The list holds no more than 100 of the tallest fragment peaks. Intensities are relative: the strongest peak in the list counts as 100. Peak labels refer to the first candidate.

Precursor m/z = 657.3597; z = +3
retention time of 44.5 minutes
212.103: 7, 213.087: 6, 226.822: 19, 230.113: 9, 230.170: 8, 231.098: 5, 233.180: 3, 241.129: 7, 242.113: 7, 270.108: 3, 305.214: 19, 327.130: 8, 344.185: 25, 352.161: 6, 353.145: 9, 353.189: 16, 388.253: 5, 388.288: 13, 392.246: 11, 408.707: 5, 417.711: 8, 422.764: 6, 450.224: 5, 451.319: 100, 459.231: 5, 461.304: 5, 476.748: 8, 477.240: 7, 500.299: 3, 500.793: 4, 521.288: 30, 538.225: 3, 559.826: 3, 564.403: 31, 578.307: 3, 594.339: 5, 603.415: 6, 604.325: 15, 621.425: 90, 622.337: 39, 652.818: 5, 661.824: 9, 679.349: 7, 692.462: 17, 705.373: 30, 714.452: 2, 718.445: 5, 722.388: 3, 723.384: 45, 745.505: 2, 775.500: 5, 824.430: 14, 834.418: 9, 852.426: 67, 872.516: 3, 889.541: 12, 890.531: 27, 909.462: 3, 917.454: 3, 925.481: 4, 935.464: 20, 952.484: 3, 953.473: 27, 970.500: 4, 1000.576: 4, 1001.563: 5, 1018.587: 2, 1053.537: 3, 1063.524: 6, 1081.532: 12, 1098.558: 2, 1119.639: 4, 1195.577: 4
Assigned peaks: [(451.32, "y(1)"), (564.40, "y(2)"), (621.43, "y(3)"), (692.46, "y(4)"), (775.50, "y(5)"), (388.25, "y(5)++"), (889.54, "y(6)"), (559.83, "y(8)++"), (392.25, "b(1)"), (521.29, "b(2)"), (622.34, "b(3)"), (723.38, "b(4)"), (852.43, "b(5)"), (953.47, "b(6)"), (1081.53, "b(7)"), (1195.58, "b(8)"), (603.42, "y(3)-H2O"), (872.52, "y(6)-NH3"), (1000.58, "y(7)-NH3"), (500.30, "y(7)-H2O++"), (500.79, "y(7)-NH3++"), (604.33, "b(3)-H2O"), (705.37, "b(4)-H2O"), (834.42, "b(5)-H2O"), (935.46, "b(6)-H2O"), (1063.52, "b(7)-H2O"), (594.34, "a(3)"), (824.43, "a(5)"), (925.48, "a(6)"), (1053.54, "a(7)"), (212.10, "T(-18.01)AG internal"), (213.09, "ET-H2O internal"), (230.11, "TQ internal"), (231.10, "ET internal"), (305.21, "intact tag")]
Ranked matches:
- (+304.21)-SETTETQNT(-18.01)AGLK(+304.21), probability 0.90
Mods: a TMTpro tag on the N-terminus, dehydration on T9 and a TMTpro tag on K13
Calculated mass: 1969.0613 Da
Share of listed intensity explained: 72%
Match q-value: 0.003
From protein: Large ribosomal subunit protein uL3 (rplC, Q6MJ15)

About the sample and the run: Cleaved with trypsin. Recorded on Orbitrap Fusion Lumos.